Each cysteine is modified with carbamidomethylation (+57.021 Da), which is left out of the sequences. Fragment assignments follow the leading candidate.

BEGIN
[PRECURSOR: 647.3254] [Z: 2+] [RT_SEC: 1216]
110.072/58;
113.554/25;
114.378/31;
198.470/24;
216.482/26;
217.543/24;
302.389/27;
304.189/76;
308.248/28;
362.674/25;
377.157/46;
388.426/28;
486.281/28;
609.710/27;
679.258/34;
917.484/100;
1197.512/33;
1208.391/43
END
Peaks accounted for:
917.484 → y8
377.157 → b3
110.072 → imm H
Likeliest peptide: (pyro)-QQHPTQTTLEK, about even
Measured neutral mass: 1292.636 Da

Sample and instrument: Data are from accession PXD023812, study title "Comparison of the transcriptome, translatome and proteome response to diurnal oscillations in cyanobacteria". The analysed material came from Synechocystis sp. PCC 6803 substr. GT-I. Sample conditions: strain: PCC 6803 substrain GT-I; material: cells; medium: BG-11; setting: turbidostat photobioreactor, artificial day-night light regime, 7% CO2. Digestion enzyme: trypsin. Instrument used: Q Exactive HF. Fragmentation used: HCD.